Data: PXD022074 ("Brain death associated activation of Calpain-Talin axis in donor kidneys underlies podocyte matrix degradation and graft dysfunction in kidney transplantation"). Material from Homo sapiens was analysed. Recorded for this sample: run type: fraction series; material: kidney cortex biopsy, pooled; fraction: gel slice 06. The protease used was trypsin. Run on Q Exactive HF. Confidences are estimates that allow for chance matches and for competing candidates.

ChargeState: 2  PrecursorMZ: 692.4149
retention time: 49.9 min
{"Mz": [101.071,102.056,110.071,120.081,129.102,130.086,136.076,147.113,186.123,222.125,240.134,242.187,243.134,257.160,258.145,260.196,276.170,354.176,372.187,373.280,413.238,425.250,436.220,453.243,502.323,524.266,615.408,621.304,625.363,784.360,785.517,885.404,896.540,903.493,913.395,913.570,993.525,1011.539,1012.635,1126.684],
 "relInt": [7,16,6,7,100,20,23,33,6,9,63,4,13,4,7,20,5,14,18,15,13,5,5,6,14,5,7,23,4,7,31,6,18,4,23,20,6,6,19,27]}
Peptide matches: {"EKNVQGIIEILK": "very high"}
PTMs: none
Neutral mass: 1382.815 Da
Stretches of unproven order: E1-K2, G6-I7
Ions assigned: {"imm Q": 101.071, "a_1": 102.056, "y_1-18": 129.102, "y_1-17": 130.086, "y_1": 147.113, "b_2-18": 240.134, "y_2-18": 242.187, "internal-IE": 243.134, "b_2": 258.145, "y_2": 260.196, "b_3-18": 354.176, "b_3": 372.187, "y_3": 373.280, "internal-GIIE": 413.238, "b_4-18": 453.243, "y_4": 502.323, "y_5": 615.408, "y_7": 785.517, "y_8-17": 896.540, "y_8": 913.570, "b_9": 1011.539, "y_9": 1012.635, "y_10": 1126.684}